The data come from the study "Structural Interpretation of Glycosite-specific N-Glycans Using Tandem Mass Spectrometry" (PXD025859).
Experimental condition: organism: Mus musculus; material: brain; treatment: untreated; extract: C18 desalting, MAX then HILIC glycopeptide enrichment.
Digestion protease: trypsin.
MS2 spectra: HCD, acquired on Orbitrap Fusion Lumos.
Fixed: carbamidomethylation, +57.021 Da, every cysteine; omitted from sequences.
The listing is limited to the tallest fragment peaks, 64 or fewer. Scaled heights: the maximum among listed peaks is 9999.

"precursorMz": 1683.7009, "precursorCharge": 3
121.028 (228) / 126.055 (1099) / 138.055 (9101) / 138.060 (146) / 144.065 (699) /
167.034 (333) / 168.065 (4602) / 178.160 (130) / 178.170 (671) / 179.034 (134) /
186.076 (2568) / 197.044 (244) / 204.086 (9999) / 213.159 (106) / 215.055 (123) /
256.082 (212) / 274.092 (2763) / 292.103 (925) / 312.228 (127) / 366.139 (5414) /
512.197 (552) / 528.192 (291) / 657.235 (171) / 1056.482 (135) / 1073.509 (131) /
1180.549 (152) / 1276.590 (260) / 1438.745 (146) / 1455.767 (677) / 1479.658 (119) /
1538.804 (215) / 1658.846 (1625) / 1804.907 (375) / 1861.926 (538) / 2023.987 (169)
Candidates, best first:
1. VLVAPPSEEANTTK carrying about 3592 Da of N-glycan of unsettled composition, taking the precursor as the M+1 isotope peak [0.90]
Assigned peaks: {"y10": 1073.51, "b2": 213.16, "b3": 312.23, "y10-NH3": 1056.48, "HexNAc fragment oxonium": 138.06, "HexNAc fragment oxonium": 144.07, "HexNAc-2H2O oxonium": 168.07, "HexNAc-H2O oxonium": 186.08, "HexNAc oxonium": 204.09, "NeuAc-H2O oxonium": 274.09, "NeuAc oxonium": 292.10, "HexHexNAc oxonium": 366.14, "HexHexNAcFuc oxonium": 512.20, "Hex2HexNAc oxonium": 528.19, "HexHexNAcNeuAc oxonium": 657.24, "Y0": 1455.77, "Y1": 1658.85, "Y1+Fuc": 1804.91, "Y2": 1861.93, "Y3": 2023.99}